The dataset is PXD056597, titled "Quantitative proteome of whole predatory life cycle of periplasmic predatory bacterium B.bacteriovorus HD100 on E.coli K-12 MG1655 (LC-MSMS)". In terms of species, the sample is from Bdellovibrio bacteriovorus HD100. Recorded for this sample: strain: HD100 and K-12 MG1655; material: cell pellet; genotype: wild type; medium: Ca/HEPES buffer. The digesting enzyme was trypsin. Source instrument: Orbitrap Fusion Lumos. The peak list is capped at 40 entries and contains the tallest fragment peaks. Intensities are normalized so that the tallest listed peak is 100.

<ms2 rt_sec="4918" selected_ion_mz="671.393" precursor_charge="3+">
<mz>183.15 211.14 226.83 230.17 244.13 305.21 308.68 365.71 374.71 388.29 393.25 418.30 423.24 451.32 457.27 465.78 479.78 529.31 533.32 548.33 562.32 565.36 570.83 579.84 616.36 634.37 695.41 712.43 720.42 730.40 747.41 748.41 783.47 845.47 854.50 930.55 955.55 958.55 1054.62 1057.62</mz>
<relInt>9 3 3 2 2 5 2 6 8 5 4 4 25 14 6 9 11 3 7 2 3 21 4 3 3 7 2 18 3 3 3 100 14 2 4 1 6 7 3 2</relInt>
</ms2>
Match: (tmtpro)-IDTNPIVTAAFNK(tmtpro)
How sure: 0.99
Elemental formula: C79[13C]14H152N18[15N]4O26; Calculated monoisotopic mass: 2011.1599 Da; Bond coverage: 12 of 12
Annotation:
int. PI-CO 183.15
int. PI 211.14
int. TAA 244.13
intact tag 305.21
b1 418.30
y1 451.32
b2 533.32
y2-NH3 548.33
y2 565.36
b3-H2O 616.36
b3 634.37
y3-NH3 695.41
y3 712.43
a4 720.42
b4-H2O 730.40
b4 748.41
y4 783.47
b5 845.47
y5 854.50
a6 930.55
y6 955.55
b6 958.55
y7 1054.62
b7 1057.62